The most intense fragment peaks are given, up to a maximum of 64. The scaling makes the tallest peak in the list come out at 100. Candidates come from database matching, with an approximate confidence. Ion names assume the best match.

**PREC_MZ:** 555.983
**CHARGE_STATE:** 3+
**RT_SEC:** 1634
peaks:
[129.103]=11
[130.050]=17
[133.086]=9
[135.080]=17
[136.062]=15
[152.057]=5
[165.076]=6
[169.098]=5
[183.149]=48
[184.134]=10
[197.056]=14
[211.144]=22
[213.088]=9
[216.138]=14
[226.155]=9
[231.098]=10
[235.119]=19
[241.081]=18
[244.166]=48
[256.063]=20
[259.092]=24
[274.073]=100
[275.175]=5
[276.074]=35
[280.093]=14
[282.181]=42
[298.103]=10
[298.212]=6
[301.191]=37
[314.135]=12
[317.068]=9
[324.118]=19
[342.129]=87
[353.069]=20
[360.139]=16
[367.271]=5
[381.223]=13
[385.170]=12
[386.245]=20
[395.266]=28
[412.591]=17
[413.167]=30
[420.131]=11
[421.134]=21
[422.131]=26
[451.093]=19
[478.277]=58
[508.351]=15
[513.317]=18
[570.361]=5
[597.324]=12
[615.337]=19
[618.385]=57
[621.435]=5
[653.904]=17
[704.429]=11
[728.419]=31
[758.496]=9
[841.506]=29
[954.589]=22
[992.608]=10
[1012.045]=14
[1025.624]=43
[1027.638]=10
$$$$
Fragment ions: 129.103 y_1-18 | 130.050 b_1 | 169.098 internal AP | 183.149 internal PI-28 | 211.144 internal PI | 226.155 y_2-18 | 231.098 a_2 | 235.119 internal HP | 241.081 b_2-18 | 244.166 y_2 | 259.092 b_2 | 282.181 internal API | 298.212 internal IAL | 342.129 b_3-18 | 360.139 b_3 | 381.223 y_3 | 395.266 internal PIAL | 413.167 b_4-18 | 478.277 y_4 | 508.351 internal PIALI | 513.317 y_9^2 | 615.337 y_5 | 618.385 y_11^2 | 621.435 internal PIALIL | 653.904 y_12^2 | 704.429 y_13^2 | 728.419 y_6 | 841.506 y_7 | 954.589 y_8 | 1025.624 y_9
Sequences that fit: {"[Formyl]-TETAPIALILHPHPK": "very likely, 90%"}
Share of listed intensity explained: 58%
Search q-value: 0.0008
Organism: Caulobacter vibrioides
Measured neutral mass: 1664.927 Da
Order not fixed by the main ion series: P5-I6, P14-K15

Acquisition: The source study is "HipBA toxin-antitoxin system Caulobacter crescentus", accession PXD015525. Species sampled: Caulobacter vibrioides NA1000. Conditions of this sample: strain: NA1000; material: cells; genotype: wild type; time: exponential phase; medium: PYE; extract: SCX fraction, IMAC phosphopeptide enrichment. Peptides were produced with trypsin as the protease. Recorded with HCD fragmentation (instrument: Q Exactive).